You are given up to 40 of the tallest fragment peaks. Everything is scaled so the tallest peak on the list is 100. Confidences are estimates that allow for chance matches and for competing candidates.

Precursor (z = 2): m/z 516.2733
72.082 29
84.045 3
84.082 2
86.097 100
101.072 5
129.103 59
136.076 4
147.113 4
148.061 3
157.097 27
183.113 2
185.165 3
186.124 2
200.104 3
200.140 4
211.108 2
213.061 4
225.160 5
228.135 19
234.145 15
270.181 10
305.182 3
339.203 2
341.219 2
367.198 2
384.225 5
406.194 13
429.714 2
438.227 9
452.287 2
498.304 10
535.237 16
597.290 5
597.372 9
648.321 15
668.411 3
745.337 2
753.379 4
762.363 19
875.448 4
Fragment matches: Imm-V (72.082), Imm-E-H2O (84.045), Imm-K-NH3 (84.082), Imm-L/I (86.097), a2 (129.103), y1 (147.113), b2 (157.097), int IN-CO (200.140), int IN (228.135), y2 (234.145), b3 (270.181), int INL (341.219), b4-NH3 (367.198), b4 (384.225), y4 (406.194), y8-NH3 2+ (429.714), y8 2+ (438.227), y5 (535.237), y6 (648.321), y7-NH3 (745.337), y7 (762.363), y8 (875.448)
Best hit: GVINLEGDSK 0.99
Modifications: none; Elemental formula: C43H74N12O17; Calculated monoisotopic mass: 1030.5295 Da; Error: +2.5 ppm; Share of listed intensity explained: 83%; Backbone bonds with an ion: 7 of 9; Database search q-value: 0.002; Protein's organism: Cryptococcus neoformans; Peptide ends: one end was not made by the enzyme; Stretches of unproven order: G1-V2, G7-D8

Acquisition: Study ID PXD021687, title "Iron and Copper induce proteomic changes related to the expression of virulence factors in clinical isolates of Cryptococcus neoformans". Species of origin: Cryptococcus neoformans VNI. The sample: strain: clinical isolate 2807 (VNI); material: cytoplasmic protein extract of yeast cells; medium: minimal medium. Cleavage enzyme: trypsin. Data acquired on Q Exactive HF.